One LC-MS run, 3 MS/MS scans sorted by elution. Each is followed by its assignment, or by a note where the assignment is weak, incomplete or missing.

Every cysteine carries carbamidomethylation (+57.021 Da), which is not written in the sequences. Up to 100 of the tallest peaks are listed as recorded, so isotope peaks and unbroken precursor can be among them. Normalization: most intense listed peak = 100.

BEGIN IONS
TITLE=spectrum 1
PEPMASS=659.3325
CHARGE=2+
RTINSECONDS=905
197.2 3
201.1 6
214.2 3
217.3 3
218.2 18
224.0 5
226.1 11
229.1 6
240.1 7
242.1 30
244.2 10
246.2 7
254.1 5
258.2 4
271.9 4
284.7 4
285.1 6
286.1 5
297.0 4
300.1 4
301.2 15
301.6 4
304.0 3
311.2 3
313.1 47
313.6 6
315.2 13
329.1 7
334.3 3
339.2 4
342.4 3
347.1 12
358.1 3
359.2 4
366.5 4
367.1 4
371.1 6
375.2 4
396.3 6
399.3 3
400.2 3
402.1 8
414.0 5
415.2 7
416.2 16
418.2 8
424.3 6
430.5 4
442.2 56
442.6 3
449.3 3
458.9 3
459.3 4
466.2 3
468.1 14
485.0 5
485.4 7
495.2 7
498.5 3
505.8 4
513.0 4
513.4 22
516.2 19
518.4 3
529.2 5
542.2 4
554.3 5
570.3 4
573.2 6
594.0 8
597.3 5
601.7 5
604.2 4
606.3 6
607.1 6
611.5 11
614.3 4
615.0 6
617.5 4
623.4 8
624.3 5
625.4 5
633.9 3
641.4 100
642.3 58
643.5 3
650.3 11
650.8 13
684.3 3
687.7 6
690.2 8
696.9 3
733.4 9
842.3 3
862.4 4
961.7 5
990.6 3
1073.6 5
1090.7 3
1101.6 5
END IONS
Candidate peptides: no confident match

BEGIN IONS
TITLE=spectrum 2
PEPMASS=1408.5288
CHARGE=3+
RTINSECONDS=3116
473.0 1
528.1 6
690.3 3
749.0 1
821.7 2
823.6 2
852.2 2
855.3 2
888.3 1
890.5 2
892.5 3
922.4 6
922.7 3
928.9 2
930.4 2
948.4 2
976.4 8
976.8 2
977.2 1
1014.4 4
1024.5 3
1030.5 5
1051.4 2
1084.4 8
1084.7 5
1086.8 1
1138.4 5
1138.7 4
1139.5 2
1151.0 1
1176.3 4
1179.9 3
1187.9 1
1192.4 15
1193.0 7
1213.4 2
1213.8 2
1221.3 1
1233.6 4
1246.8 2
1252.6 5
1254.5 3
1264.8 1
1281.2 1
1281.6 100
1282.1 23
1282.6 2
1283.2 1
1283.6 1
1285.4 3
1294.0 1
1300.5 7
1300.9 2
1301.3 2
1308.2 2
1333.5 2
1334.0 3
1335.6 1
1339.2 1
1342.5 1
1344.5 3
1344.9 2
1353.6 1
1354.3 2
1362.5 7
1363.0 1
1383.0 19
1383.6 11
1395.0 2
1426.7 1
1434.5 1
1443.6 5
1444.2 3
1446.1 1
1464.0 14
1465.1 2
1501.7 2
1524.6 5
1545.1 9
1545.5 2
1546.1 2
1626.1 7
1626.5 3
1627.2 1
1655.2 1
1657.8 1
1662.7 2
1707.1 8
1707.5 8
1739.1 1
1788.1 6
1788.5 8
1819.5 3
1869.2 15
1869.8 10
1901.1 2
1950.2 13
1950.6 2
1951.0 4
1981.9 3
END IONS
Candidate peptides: none found

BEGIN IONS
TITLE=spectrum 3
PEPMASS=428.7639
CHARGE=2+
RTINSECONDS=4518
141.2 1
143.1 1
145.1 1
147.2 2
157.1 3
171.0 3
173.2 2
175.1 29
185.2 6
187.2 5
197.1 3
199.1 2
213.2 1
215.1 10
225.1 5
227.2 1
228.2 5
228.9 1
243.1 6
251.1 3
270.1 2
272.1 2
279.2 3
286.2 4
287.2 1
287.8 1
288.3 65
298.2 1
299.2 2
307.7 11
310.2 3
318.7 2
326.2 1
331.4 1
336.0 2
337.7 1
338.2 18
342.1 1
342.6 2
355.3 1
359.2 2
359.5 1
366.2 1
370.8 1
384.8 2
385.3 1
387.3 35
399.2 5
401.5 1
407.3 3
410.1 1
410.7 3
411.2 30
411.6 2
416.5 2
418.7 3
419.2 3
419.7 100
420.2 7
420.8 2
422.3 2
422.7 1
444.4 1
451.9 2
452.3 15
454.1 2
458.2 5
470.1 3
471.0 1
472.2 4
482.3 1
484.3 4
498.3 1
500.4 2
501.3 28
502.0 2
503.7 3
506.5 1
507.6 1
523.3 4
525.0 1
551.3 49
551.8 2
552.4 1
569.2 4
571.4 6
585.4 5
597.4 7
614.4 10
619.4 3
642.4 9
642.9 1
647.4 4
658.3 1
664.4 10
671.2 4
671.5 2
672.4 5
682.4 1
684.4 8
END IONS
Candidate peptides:
* ELLNVLR (likely, 70%)
Fragment ions:
ion	m/z
y1-H2O	157.1
y1	175.1
a2	215.1
b2-H2O	225.1
b2	243.1
y2	288.3
y5^2	307.7
b3-H2O	338.2
y3	387.3
precursor-H2O^2	419.7
b4-H2O	452.3
y4-NH3	484.3
y4	501.3
b5-H2O	551.3
b5	569.2
y5-NH3	597.4
y5	614.4
b6-H2O	664.4

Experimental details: Derived from Prymnesium parvum. Sample details: strain: 12B1; material: lyophilized cell pellet; extract: tryptic peptides (urea/SDS lysate). Protease used: trypsin. Mass spectrometer Orbitrap Fusion, fragmentation CID. Expect fragment mass errors of up to 0.5 m/z.